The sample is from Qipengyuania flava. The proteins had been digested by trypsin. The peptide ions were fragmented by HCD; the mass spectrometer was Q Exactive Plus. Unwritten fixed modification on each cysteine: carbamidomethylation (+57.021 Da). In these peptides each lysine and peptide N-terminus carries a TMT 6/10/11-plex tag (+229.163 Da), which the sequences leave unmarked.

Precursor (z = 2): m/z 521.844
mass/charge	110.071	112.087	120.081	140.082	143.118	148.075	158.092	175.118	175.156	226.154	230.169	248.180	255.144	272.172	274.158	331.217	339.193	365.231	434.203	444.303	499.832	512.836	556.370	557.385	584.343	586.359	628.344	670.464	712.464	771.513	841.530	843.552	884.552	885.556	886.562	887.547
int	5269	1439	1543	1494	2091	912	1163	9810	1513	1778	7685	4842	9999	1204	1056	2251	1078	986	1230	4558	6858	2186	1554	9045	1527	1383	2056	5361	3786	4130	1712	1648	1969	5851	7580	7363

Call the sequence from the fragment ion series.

The precursor appears at m/z 521.844 with charge 2+; its neutral mass is 1041.673 Da.

Take water plus a proton (19.018) as the start and read the y series from the C-terminus:
y1 175.118: +156.100 = R
y2 272.172: +97.054 = P
y? 712.464: +440.292 = a gap (residues unknown)
Delta (MH+ - last y): 330.22 = T with the terminal +229.16

The b ladder begins at 1.007 (a proton) and is read from the N-terminus:
b1 331.217: +330.210 = T with the terminal +229.16
b2 444.303: +113.086 = L/I
b3 557.385: +113.082 = L/I
b4 670.464: +113.079 = L/I
b5 771.513: +101.049 = T
Last b -> MH+ - H2O (whole peptide): 253.16 = a gap that may be P + R (this step gives no order)

Matched to TIILTPR, 1041.675 Da calc. The mass differences alone cannot distinguish L from I.

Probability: 99%
Identified fragments: 112.087 (imm R-NH3) | 158.092 (y(1)-NH3) | 175.118 (y(1)) | 230.169 (cleaved tag) | 255.144 (y(2)-NH3) | 272.172 (y(2)) | 331.217 (b(1)) | 444.303 (b(2)) | 512.836 (parent-H2O(2+)) | 557.385 (b(3)) | 670.464 (b(4)) | 712.464 (y(6)) | 771.513 (b(5))